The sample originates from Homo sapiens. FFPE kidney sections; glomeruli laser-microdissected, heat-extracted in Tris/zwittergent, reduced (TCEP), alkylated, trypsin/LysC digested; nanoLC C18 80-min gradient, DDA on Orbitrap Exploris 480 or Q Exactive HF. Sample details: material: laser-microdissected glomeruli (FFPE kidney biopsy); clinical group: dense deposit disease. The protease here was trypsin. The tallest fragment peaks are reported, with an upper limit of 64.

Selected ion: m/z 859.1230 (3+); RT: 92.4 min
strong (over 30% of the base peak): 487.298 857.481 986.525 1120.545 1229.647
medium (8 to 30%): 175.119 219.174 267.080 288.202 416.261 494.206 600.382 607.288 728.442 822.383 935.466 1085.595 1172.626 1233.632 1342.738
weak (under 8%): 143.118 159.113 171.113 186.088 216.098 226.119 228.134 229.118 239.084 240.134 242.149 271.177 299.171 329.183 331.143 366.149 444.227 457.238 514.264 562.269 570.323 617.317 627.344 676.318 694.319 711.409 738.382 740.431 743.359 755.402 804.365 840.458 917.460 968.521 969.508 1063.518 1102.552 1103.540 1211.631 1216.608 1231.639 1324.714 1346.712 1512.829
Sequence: YCVQLSQIQGLIGSVEEQLAQLR
Est. probability: 99%
Formula: C112H187N31O36S | Theoretical neutral mass: 2574.3476 Da | Bonds covered: 21 of 22 | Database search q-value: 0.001 | Protein match: Keratin, type I cytoskeletal 17 (KRT17, Q04695) | Position in protein: 335-357 | Organism: Homo sapiens | Measured neutral mass: 2574.347 Da | Order taken from the database: Y1-C2
Peak annotations: 143.118 is GL-28 internal, 171.113 is GL internal, 175.119 is y1, 186.088 is QG internal, 216.098 is SQ internal, 228.134 is VQ internal, 229.118 is VE internal, 239.084 is a2, 242.149 is QL internal, 267.080 is b2, 271.177 is y2-17, 288.202 is y2, 299.171 is IQG internal, 329.183 is QLS internal, 331.143 is CVQ internal, 366.149 is b3, 416.261 is y3, 444.227 is CVQL internal, 457.238 is QLSQ internal, 487.298 is y4, 494.206 is b4, 600.382 is y5, 607.288 is b5, 676.318 is b6-18, 694.319 is b6, 711.409 is y6-17, 728.442 is y6, 804.365 is b7-18, 822.383 is b7, 840.458 is y7-17, 857.481 is y7, 917.460 is b8-18, 935.466 is b8, 968.521 is y8-18, 986.525 is y8, 1063.518 is b9, 1085.595 is y9, 1120.545 is b10, 1172.626 is y10, 1211.631 is y11-18, 1216.608 is b11-17, 1229.647 is y11, 1233.632 is b11, 1324.714 is y12-18, 1342.738 is y12, 1346.712 is b12, 1512.829 is y14